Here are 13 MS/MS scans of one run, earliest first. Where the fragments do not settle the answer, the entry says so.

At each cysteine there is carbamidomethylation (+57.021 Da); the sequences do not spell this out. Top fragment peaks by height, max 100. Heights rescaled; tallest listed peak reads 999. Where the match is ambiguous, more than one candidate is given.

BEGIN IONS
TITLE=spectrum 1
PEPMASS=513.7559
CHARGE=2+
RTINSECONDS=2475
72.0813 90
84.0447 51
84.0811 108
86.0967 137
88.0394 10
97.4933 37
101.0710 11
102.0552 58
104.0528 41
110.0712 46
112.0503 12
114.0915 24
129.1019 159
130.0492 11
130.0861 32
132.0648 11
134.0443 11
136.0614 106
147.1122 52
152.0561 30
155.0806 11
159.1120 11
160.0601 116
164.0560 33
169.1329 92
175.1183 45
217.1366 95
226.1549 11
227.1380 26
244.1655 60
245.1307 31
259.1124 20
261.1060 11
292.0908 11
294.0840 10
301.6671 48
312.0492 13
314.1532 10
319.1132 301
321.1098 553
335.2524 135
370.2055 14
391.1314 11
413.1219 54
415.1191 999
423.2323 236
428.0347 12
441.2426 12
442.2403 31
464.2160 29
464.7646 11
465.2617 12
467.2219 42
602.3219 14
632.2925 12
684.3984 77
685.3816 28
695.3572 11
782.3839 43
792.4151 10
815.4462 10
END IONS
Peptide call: LMSVKGS[Phospho]PK, 90%; or LMS[Phospho]VKGSPK, 5%
The site of the modification is ambiguous.
Calculated monoisotopic mass: 1025.4981 Da
Ions assigned for the leading candidate:
mz,ion
147.1122,y1
244.1655,y2
695.3572,y6
782.3839,y7
245.1307,b2
129.1019,y1-18
130.0861,y1-17
226.1549,y2-18
227.1380,y2-17
370.2055,y4-98
684.3984,y7-98
815.4462,y8-98
314.1532,b3-18
685.3816,b7-98
217.1366,a2
464.7646,precursor-98^2+
72.0813,imm. V
84.0811,imm. K-17
86.0967,imm. L/I
104.0528,imm. M
465.2617,precursor-98^2+ M+1

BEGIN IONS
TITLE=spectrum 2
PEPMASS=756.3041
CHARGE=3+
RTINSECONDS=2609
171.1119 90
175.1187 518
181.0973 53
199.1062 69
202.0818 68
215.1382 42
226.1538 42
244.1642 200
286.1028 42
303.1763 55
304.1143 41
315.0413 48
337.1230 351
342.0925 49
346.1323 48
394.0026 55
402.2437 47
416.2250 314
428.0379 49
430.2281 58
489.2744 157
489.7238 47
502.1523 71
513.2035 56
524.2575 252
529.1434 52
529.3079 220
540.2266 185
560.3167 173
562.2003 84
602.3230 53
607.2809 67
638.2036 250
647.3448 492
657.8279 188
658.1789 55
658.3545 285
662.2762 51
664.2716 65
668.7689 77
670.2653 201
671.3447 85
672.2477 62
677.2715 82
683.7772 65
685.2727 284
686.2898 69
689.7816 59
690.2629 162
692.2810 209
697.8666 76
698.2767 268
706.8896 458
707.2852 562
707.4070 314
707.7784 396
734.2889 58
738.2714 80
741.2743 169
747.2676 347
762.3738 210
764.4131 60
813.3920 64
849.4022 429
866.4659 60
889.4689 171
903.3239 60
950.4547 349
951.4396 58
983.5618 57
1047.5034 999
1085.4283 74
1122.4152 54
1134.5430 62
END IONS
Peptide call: M[Oxidation]S[Phospho]PM[Oxidation]GTASGSNSPTSDSASVQR, 90%
Calculated monoisotopic mass: 2265.8879 Da
Ions assigned:
mz,ion
175.1187,y1
303.1763,y2
402.2437,y3
489.2744,y4
560.3167,y5
647.3448,y6
762.3738,y7
849.4022,y8
950.4547,y9
1047.5034,y10
524.2575,y10^2+
1134.5430,y11
315.0413,b2
690.2629,b7-98
1122.4152,b12-98
286.1028,int. TSD-18
304.1143,int. TSD
346.1323,int. SGSN

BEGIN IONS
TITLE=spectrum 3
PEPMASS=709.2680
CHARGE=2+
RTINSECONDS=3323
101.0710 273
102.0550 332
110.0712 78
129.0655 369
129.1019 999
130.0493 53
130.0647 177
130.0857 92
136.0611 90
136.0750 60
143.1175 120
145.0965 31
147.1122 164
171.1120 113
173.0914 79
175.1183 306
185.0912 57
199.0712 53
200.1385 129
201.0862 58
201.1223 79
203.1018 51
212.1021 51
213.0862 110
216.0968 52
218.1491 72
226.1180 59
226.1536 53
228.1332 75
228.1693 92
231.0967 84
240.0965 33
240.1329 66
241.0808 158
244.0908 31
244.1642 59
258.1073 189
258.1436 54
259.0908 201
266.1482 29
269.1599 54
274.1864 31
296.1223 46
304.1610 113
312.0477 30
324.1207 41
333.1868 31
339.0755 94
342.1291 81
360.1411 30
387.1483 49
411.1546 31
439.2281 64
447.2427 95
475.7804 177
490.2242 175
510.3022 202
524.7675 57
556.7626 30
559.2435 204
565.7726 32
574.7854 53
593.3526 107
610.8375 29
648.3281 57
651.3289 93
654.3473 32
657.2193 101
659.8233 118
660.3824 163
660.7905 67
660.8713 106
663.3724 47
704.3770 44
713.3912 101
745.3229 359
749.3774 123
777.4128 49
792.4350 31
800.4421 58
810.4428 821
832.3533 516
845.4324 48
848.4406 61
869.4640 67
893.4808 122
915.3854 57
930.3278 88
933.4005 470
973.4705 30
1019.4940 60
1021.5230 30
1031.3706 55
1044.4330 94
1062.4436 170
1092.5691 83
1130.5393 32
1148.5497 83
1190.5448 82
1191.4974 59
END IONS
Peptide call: GAEETSWS[Phospho]GEER, 99%
Calculated monoisotopic mass: 1416.5195 Da
Ions assigned:
mz,ion
175.1183,y1
304.1610,y2
490.2242,y4
657.2193,y5
930.3278,y7
1031.3706,y8
129.0655,b2
258.1073,b3
387.1483,b4
559.2435,y5-98
745.3229,y6-98
832.3533,y7-98
933.4005,y8-98
1062.4436,y9-98
1191.4974,y10-98
240.0965,b3-18
101.0710,a2
342.1291,int. EET-18
360.1411,int. EET
102.0550,imm. E

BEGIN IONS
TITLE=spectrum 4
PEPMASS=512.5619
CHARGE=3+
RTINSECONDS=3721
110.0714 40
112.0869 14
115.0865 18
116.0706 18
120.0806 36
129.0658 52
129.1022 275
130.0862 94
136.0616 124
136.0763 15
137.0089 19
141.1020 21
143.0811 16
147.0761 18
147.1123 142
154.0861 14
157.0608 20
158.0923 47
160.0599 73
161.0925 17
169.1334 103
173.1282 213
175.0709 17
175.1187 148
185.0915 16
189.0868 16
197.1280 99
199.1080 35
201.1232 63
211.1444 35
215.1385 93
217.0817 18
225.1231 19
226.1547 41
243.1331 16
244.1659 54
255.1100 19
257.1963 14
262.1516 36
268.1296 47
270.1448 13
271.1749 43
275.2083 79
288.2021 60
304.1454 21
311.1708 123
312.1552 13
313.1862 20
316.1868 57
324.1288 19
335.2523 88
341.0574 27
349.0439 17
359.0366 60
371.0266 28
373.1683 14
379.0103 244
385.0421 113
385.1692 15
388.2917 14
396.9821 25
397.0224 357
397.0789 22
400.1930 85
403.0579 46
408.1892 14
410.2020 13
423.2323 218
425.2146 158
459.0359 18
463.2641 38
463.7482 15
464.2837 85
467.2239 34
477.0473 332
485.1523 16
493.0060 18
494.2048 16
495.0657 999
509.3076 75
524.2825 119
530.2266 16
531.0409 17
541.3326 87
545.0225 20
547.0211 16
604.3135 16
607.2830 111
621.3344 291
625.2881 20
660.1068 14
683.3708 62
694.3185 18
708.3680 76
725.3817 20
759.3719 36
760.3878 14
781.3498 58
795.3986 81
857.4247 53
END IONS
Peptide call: STSQGS[Phospho]ISSPVYSR, 65%; or STS[Phospho]QGSISSPVYSR, 30%
The site of the modification is ambiguous.
Ions assigned for the leading candidate:
mz,ion
175.1187,y1
262.1516,y2
425.2146,y3
524.2825,y4
621.3344,y5
311.1708,y5^2+
708.3680,y6
795.3986,y7
189.0868,b2
158.0923,y1-17
408.1892,y3-17
604.3135,y5-17
161.0925,a2
112.0869,imm. R-17
136.0763,imm. Y

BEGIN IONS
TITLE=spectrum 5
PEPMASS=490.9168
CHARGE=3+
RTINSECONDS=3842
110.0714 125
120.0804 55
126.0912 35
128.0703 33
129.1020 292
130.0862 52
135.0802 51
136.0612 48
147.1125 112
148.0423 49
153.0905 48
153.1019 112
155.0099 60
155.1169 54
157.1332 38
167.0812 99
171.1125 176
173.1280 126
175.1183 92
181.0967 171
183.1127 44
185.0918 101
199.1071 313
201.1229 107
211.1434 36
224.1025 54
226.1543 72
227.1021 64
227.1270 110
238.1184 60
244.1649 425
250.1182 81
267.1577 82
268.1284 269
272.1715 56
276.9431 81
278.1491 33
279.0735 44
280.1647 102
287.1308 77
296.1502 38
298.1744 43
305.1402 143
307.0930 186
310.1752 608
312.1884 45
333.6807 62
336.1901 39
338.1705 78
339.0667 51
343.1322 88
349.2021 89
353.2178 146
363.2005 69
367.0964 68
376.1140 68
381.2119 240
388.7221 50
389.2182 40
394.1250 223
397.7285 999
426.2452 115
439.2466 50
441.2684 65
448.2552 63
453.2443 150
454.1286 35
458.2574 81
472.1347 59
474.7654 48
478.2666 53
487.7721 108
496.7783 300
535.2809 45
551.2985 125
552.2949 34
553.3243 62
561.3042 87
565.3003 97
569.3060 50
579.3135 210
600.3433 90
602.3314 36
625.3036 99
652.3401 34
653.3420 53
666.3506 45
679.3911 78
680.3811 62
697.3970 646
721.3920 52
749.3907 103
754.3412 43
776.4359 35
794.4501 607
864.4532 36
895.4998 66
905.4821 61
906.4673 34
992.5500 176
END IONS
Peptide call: T[Phospho]PSLPTPPAREPK, 90%; or TPS[Phospho]LPTPPAREPK, 5%
The site of the modification is ambiguous.
Calculated monoisotopic mass: 1469.7279 Da
Ions assigned for the leading candidate:
mz,ion
147.1125,y1
244.1649,y2
600.3433,y5
697.3970,y6
349.2021,y6^2+
794.4501,y7
397.7285,y7^2+
895.4998,y8
448.2552,y8^2+
992.5500,y9
496.7783,y9^2+
553.3243,y10^2+
279.0735,b2
129.1020,y1-18
130.0862,y1-17
226.1543,y2-18
679.3911,y6-18
776.4359,y7-18
388.7221,y7-18^2+
389.2182,y7-17^2+
439.2466,y8-18^2+
487.7721,y9-18^2+
181.0967,b2-98
268.1284,b3-98
381.2119,b4-98
478.2666,b5-98
579.3135,b6-98
565.3003,b11-98^2+
458.2574,precursor-98^3+
167.0812,int. PS-18
171.1125,int. PT-28
173.1280,int. SL-28
183.1127,int. SL-18
185.0918,int. PS
199.1071,int. PT
201.1229,int. SL
211.1434,int. LP
227.1021,int. EP
280.1647,int. PSL-18
298.1744,int. PSL
312.1884,int. LPT

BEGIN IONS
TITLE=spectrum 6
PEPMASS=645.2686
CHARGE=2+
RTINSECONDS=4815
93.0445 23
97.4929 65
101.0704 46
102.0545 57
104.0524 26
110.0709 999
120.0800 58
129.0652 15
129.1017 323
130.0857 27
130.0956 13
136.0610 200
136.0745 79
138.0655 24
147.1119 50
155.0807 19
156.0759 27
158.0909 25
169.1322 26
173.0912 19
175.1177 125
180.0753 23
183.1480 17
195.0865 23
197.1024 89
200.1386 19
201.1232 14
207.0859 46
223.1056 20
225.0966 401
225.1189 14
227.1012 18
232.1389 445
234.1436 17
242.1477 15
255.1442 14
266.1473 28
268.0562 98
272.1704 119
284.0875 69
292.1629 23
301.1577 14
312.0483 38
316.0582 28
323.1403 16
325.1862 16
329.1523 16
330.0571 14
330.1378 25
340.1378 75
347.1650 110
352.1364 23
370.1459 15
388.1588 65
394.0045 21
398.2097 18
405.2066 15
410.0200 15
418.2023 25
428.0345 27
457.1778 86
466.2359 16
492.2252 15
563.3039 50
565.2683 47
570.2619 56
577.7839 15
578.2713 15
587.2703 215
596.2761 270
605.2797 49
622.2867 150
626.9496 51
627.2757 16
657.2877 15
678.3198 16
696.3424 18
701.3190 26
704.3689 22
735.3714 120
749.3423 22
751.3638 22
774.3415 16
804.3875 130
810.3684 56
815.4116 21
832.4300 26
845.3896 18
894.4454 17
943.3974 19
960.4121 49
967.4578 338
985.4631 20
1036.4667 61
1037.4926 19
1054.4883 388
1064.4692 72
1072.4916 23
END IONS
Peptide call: HSYS[Phospho]LGFADGR, 99%
Calculated monoisotopic mass: 1288.5238 Da
Ions assigned:
mz,ion
175.1177,y1
232.1389,y2
347.1650,y3
418.2023,y4
565.2683,y5
622.2867,y6
735.3714,y7
225.0966,b2
388.1588,b3
158.0909,y1-17
329.1523,y3-18
330.1378,y3-17
804.3875,y8-98
967.4578,y9-98
1054.4883,y10-98
207.0859,b2-18
370.1459,b3-18
457.1778,b4-98
570.2619,b5-98
845.3896,b8-98
960.4121,b9-98
197.1024,a2
596.2761,precursor-98^2+
110.0709,imm. H
120.0800,imm. F
136.0745,imm. Y

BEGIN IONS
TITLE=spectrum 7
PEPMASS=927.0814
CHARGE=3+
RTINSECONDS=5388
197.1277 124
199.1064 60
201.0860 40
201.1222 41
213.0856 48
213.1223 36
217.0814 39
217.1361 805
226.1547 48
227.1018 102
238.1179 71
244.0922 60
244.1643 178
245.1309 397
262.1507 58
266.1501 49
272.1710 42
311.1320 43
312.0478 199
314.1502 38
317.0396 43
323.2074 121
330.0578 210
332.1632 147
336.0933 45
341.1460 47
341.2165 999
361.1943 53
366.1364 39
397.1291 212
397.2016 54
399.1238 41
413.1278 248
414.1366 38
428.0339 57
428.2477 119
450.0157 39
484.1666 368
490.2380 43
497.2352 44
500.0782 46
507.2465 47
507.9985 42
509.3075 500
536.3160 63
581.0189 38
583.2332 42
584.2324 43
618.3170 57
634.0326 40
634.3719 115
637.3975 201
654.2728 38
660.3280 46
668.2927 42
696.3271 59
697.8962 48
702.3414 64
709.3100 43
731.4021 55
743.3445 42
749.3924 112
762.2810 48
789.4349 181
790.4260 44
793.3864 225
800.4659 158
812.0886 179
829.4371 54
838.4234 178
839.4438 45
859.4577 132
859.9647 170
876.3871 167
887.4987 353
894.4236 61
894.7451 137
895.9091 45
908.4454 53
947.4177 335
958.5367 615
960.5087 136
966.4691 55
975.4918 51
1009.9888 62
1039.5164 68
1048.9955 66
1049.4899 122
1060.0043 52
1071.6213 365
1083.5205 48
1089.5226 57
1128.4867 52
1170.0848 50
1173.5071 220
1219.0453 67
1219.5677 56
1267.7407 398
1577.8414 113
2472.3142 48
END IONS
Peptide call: LMSSSGTSDAS[Phospho]PSGS[Phospho]PVLASYKPAPPK, 70%; or LMSSSGTSDAS[Phospho]PS[Phospho]GSPVLASYKPAPPK, 20%
The site of the modification is ambiguous.
Ions assigned for the leading candidate:
mz,ion
244.1643,y2
341.2165,y3
509.3075,y5
637.3975,y6
800.4659,y7
887.4987,y8
958.5367,y9
1071.6213,y10
536.3160,y10^2+
1267.7407,y12
634.3719,y12^2+
838.4234,y16^2+
245.1309,b2
332.1632,b3
226.1547,y2-18
323.2074,y3-18
789.4349,y16-98^2+
908.4454,y18-98^2+
1060.0043,y21-98^2+
1128.4867,y22-18^2+
314.1502,b3-18
217.1361,a2
894.4236,precursor-98^3+
197.1277,int. PV
266.1501,int. PAP
336.0933,int. AS[Phospho]P

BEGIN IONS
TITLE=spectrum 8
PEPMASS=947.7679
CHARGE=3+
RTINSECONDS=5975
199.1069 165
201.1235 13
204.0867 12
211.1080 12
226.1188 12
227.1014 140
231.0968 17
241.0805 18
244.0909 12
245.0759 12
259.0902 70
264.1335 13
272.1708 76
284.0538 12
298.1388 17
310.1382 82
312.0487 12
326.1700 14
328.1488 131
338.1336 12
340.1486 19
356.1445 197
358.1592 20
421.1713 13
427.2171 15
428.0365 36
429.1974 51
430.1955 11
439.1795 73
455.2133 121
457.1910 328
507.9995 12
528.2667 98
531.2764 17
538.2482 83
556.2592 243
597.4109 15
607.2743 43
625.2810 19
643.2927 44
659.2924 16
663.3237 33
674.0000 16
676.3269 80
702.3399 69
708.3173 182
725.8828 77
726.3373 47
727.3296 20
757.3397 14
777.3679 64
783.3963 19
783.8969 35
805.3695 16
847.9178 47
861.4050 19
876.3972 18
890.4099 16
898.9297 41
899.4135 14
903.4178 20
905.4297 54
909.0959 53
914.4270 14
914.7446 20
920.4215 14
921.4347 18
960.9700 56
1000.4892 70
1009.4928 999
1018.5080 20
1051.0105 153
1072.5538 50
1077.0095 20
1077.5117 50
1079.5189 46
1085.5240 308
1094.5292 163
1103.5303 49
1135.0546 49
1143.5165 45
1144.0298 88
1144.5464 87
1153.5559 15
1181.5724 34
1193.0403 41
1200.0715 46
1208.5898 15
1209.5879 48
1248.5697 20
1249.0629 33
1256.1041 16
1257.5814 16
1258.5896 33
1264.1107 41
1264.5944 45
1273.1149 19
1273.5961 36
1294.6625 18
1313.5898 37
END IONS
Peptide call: TPEEVST[Phospho]PPEEDRLYLQTPTSSER, 99%
Calculated monoisotopic mass: 2840.2753 Da
Ions assigned:
mz,ion
676.3269,y6
777.3679,y7
905.4297,y8
1018.5080,y9
1181.5724,y10
1294.6625,y11
725.8828,y12^2+
783.3963,y13^2+
847.9178,y14^2+
960.9700,y16^2+
1009.4928,y17^2+
1143.5165,y19^2+
1193.0403,y20^2+
1257.5814,y21^2+
199.1069,b2
328.1488,b3
457.1910,b4
556.2592,b5
643.2927,b6
659.2924,y6-17
1000.4892,y9-18
1051.0105,y18-98^2+
1094.5292,y19-98^2+
1208.5898,y21-98^2+
1248.5697,y21-18^2+
1249.0629,y21-17^2+
1273.1149,y22-98^2+
1313.5898,y22-17^2+
310.1382,b3-18
439.1795,b4-18
538.2482,b5-18
625.2810,b6-18
726.3373,b7-98
920.4215,b9-98
429.1974,a4
528.2667,a5
227.1014,int. PE
231.0968,int. EE-28
241.0805,int. EE-18
245.0759,int. ED
259.0902,int. EE
338.1336,int. PEE-18
340.1486,int. EEV-18
356.1445,int. PEE
358.1592,int. EEV
455.2133,int. PEEV
783.8969,y13^2+ M+1

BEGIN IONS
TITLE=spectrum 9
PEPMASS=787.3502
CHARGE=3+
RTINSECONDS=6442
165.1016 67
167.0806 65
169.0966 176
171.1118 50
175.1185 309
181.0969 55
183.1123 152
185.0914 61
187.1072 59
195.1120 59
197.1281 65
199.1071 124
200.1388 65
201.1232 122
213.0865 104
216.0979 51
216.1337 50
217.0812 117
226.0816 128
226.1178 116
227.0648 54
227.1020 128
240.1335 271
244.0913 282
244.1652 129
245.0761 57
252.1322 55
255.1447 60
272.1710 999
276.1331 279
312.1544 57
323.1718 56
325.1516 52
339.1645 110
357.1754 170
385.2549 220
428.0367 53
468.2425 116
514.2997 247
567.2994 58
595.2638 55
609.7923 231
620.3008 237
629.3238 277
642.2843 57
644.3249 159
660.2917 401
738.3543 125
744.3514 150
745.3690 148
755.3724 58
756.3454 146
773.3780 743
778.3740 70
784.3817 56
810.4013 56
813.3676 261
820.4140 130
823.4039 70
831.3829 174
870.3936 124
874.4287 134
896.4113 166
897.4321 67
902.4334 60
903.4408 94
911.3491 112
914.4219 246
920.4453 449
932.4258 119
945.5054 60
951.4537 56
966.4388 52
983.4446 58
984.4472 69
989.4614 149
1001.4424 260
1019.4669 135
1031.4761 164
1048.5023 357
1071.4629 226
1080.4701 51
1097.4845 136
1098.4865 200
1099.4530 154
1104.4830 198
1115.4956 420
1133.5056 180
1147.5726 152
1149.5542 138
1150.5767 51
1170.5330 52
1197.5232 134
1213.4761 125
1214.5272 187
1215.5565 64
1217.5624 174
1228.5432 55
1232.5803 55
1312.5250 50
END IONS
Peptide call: KQSSNDLFQVNSTS[Phospho]DDEIPR, 55%; or KQSSNDLFQVNS[Phospho]TSDDEIPR, 30%; or KQSSNDLFQVNST[Phospho]SDDEIPR, 15%
The site of the modification is ambiguous.
Ions assigned for the leading candidate:
mz,ion
175.1185,y1
272.1710,y2
385.2549,y3
514.2997,y4
629.3238,y5
744.3514,y6
911.3491,y7
1213.4761,y10
660.2917,b6
773.3780,b7
920.4453,b8
1048.5023,b9
1147.5726,b10
255.1447,y2-17
813.3676,y7-98
914.4219,y8-98
1001.4424,y9-98
1115.4956,y10-98
240.1335,b2-17
642.2843,b6-18
755.3724,b7-18
756.3454,b7-17
902.4334,b8-18
1031.4761,b9-17
216.0979,int. QS
217.0812,int. DE-28
227.0648,int. DE-18
245.0761,int. DE
276.1331,int. FQ

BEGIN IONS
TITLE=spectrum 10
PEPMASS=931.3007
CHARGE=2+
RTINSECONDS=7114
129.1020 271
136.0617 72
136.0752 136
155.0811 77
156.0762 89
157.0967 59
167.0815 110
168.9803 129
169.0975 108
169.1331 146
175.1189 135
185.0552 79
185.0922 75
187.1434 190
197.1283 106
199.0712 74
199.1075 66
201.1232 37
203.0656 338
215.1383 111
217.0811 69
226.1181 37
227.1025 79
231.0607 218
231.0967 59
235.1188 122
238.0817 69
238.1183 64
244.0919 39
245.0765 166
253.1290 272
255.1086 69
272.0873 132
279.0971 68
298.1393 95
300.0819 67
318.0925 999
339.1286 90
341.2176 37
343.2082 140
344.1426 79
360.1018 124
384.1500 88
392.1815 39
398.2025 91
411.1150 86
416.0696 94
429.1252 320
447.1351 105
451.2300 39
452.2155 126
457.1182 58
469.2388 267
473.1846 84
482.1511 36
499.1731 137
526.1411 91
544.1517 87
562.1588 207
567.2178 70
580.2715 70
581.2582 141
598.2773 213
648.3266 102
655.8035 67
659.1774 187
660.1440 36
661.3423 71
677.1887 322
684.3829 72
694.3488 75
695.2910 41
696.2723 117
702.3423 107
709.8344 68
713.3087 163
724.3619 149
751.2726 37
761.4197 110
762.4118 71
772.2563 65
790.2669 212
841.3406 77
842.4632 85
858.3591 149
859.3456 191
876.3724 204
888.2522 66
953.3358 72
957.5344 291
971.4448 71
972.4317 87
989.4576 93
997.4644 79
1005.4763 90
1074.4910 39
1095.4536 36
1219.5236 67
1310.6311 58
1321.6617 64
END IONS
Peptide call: TLS[Phospho]NAEDYLDDEDS[Phospho]D, 90%; or T[Phospho]LSNAEDYLDDEDS[Phospho]D, 10%
The site of the modification is ambiguous.
Calculated monoisotopic mass: 1860.5864 Da
Ions assigned for the leading candidate:
mz,ion
416.0696,y3
660.1440,y5
888.2522,y7
215.1383,b2
567.2178,b5
696.2723,b6
203.0656,y2-98
318.0925,y3-98
447.1351,y4-98
562.1588,y5-98
677.1887,y6-98
790.2669,y7-98
953.3358,y8-98
197.1283,b2-18
398.2025,b4-98
469.2388,b5-98
598.2773,b6-98
713.3087,b7-98
876.3724,b8-98
989.4576,b9-98
1219.5236,b11-98
187.1434,a2
344.1426,int. LDD
360.1018,int. DDE
392.1815,int. DYL
473.1846,int. LDDE
136.0752,imm. Y

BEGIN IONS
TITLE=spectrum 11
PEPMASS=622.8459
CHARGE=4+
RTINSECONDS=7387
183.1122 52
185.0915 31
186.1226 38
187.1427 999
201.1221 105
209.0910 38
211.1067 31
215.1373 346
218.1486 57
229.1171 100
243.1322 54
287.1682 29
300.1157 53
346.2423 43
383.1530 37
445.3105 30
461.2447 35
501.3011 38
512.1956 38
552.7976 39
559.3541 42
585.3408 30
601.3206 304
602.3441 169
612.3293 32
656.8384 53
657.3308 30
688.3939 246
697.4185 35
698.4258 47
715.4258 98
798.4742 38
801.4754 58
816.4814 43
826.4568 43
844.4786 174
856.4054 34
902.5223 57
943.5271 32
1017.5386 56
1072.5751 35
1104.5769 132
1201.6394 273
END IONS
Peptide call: TLTGKTITLEVEPSDTIENVKAK as its M+1 isotope, 90%
Calculated monoisotopic mass: 2486.3479 Da
Ions assigned:
mz,ion
218.1486,y2
346.2423,y3
445.3105,y4
559.3541,y5
688.3939,y6
801.4754,y7
902.5223,y8
1017.5386,y9
1104.5769,y10
552.7976,y10^2+
1201.6394,y11
601.3206,y11^2+
215.1373,b2
501.3011,b5
602.3441,b6
715.4258,b7
816.4814,b8
201.1221,y2-17
656.8384,y12-18^2+
657.3308,y12-17^2+
697.4185,b7-18
798.4742,b8-18
187.1427,a2
185.0915,int. PS
186.1226,int. GK
211.1067,int. EV-18
229.1171,int. EV
243.1322,int. LE
287.1682,int. TGK
300.1157,int. PSD
698.4258,b7-18 M+1

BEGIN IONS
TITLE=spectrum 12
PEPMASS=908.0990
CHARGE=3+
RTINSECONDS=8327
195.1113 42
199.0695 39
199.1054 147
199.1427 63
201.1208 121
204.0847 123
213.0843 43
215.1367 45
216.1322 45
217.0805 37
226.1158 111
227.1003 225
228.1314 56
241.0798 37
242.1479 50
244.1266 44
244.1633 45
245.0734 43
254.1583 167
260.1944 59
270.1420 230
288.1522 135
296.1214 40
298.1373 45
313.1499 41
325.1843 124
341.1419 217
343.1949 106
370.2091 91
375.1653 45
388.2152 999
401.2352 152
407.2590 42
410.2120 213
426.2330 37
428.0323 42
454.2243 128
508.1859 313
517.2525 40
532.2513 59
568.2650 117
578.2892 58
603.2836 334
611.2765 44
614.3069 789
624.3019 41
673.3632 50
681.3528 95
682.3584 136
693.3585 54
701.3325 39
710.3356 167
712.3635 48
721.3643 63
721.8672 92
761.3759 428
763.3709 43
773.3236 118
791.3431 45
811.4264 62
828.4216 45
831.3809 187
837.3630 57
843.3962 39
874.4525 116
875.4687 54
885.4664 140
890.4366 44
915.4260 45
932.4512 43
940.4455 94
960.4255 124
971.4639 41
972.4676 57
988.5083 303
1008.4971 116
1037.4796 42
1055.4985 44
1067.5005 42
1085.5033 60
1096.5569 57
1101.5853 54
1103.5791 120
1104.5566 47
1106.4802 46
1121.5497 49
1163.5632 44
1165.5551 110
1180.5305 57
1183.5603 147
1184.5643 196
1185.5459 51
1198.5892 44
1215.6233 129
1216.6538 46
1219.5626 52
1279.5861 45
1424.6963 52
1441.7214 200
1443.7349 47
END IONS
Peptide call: VVGSMPTAGS[Phospho]AGSVPENLNLFPEPGSK, 35%; or VVGSMPT[Phospho]AGSAGSVPENLNLFPEPGSK, 30%; or VVGSMPTAGSAGS[Phospho]VPENLNLFPEPGSK, 20%; or VVGS[Phospho]MPTAGSAGSVPENLNLFPEPGSK, 5%
The site of the modification is ambiguous.
Ions assigned for the leading candidate:
mz,ion
388.2152,y4
517.2525,y5
614.3069,y6
761.3759,y7
874.4525,y8
988.5083,y9
1101.5853,y10
1215.6233,y11
1441.7214,y13
721.3643,y13^2+
199.1427,b2
343.1949,b4
216.1322,y2-18
370.2091,y4-18
1198.5892,y11-17
1424.6963,y13-17
712.3635,y13-18^2+
325.1843,b4-18
940.4455,b11-98
1183.5603,b14-98
226.1158,int. VGS-18
244.1266,int. VGS
270.1420,int. PTA
341.1419,int. PEN
375.1653,int. VGSM
454.2243,int. PENL
568.2650,int. PENLN
681.3528,int. PENLNL
721.8672,y13^2+ M+1
1184.5643,b14-98 M+1

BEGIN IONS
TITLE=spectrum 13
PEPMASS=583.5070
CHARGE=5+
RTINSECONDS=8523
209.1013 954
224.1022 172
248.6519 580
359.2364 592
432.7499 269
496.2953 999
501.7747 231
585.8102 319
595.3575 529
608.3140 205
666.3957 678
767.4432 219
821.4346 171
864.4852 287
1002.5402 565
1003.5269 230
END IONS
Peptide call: AHSAQIAKPIRPGHYPASS[Phospho]PTAVHAIR, 55%; or AHSAQIAKPIRPGHYPAS[Phospho]SPTAVHAIR, 15%; or AHSAQIAKPIRPGHY[Phospho]PASSPTAVHAIR, 10%; or AHS[Phospho]AQIAKPIRPGHYPASSPTAVHAIR, 5%
The site of the modification is ambiguous.
Ions assigned for the leading candidate:
mz,ion
359.2364,y3
496.2953,y4
248.6519,y4^2+
595.3575,y5
666.3957,y6
767.4432,y7
864.4852,y8
432.7499,y8^2+
209.1013,b2
608.3140,b6

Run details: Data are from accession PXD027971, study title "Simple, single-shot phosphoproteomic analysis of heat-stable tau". Species in the dataset: Macaca mulatta and Rattus norvegicus. Conditions of this sample: material: dorsolateral prefrontal cortex; time: 25.3 years of age; age group: aged; extract: heat-stable fraction, TiO2 phosphopeptide enrichment. Cleaved with trypsin. Tandem mass spectra were obtained on Q Exactive.